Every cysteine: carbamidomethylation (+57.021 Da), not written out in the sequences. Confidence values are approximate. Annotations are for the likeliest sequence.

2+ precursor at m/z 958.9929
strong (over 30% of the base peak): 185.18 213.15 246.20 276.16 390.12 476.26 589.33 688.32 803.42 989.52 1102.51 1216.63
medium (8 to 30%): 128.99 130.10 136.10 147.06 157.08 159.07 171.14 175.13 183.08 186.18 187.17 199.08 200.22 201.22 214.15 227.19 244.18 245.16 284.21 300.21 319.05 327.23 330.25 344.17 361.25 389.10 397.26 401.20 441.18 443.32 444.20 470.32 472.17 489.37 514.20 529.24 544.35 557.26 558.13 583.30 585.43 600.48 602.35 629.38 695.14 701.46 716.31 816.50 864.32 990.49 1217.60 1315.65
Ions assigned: 147.06 [y(1)] | 159.07 [Imm-W] | 185.18 [a(2)] | 213.15 [b(2)] | 246.20 [y(2)] | 284.21 [b(3)] | 344.17 [y(3)-NH3] | 361.25 [y(3)] | 470.32 [b(5)-H2O] | 476.26 [y(4)] | 589.33 [y(5)] | 602.35 [b(6)] | 688.32 [y(6)] | 701.46 [b(7)] | 803.42 [y(7)] | 989.52 [y(8)] | 990.49 [y(8)+i] | 1102.51 [y(9)] | 1216.63 [y(10)] | 1217.60 [y(10)+i] | 1315.65 [y(11)]
Top hit: VLAGM[+15.9949]NVNIWDVLDDVK - near certain
Elemental formula: C85H137N21O27S
Calculated mass: 1915.9713 Da
Cleavages seen: 13 of 16
Species: Mycolicibacterium smegmatis
Order taken from the database: V1-L2, G4-N6

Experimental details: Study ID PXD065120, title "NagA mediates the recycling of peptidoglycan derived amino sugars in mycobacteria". Taxon: Mycolicibacterium smegmatis. The proteins had been digested by trypsin. Which instrument? Orbitrap Fusion. The fragment scans are low resolution (about ±0.5 m/z).